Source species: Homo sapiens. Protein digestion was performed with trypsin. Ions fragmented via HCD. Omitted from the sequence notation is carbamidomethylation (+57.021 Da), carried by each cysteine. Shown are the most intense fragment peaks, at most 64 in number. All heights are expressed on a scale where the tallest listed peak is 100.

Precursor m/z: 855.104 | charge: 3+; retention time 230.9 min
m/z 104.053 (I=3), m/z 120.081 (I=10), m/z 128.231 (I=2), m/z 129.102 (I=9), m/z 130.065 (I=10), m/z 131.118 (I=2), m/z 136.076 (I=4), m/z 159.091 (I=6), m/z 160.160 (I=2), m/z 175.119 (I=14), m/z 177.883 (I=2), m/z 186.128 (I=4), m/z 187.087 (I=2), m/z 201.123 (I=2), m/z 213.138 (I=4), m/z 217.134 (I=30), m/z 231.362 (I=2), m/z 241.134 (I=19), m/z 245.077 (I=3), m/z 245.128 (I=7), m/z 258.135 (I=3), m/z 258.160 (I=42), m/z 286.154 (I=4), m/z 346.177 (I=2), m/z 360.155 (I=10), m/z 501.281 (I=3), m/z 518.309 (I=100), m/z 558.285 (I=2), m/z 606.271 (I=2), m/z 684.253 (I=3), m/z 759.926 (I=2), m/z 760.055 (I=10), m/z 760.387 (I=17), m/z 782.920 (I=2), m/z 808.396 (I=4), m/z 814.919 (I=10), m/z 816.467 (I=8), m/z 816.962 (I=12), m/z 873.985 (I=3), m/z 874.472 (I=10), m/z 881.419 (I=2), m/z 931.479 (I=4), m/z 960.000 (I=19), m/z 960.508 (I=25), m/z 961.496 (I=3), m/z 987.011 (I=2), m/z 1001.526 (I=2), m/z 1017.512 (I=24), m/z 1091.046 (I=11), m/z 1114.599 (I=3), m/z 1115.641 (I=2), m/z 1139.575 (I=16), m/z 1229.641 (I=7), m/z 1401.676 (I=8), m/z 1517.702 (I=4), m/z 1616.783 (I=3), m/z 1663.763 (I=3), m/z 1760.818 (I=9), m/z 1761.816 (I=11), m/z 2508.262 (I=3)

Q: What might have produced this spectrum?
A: WVPFDGDDIQLEFVRIDPFVR, probability 99%

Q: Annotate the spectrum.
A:
120.081: imm(F)
159.091: imm(W)
175.119: y1
217.134: int PF-CO
245.128: int PF
258.160: a2
286.154: b2
360.155: int PFD
501.281: y4-NH3
518.309: y4
759.926: y12++
760.055: y19+++
760.387: y19+++ 13C
816.467: y13++
816.962: y13++ 13C
873.985: y14++
931.479: y15++
960.000: y16++
960.508: y16++ 13C
1017.512: y17++
1091.046: y18++
1139.575: y19++